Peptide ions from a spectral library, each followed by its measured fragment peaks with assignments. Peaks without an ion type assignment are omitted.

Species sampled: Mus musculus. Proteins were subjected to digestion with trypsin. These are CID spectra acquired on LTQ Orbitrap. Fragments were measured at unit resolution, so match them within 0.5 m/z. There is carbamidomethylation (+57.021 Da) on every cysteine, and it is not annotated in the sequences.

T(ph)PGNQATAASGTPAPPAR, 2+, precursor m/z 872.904
<peaks>
#1 (824.00,100) "parent-H3PO4++"
#2 (440.39,22) "y_4"
#3 (608.31,19) "y_6"
#4 (724.94,12) "y_16-H2O++"
#5 (853.49,10) "y_9"
#6 (995.54,10) "y_11"
#7 (924.63,10) "y_10"
#8 (723.28,8) "b_8-H3PO4"
#9 (1096.59,5) "y_12"
#10 (766.55,5) "y_8"
#11 (1149.66,4) "y_13-H2O"
#12 (977.61,4) "y_11-H2O"
#13 (906.49,4) "y_10-H2O"
#14 (1167.51,4) "y_13"
#15 (925.62,2) "y_10 iso1"
</peaks>
How sure: fairly confident, 90%
Could also be: TPGNQAT(ph)AASGTPAPPAR (doubtful, 10%)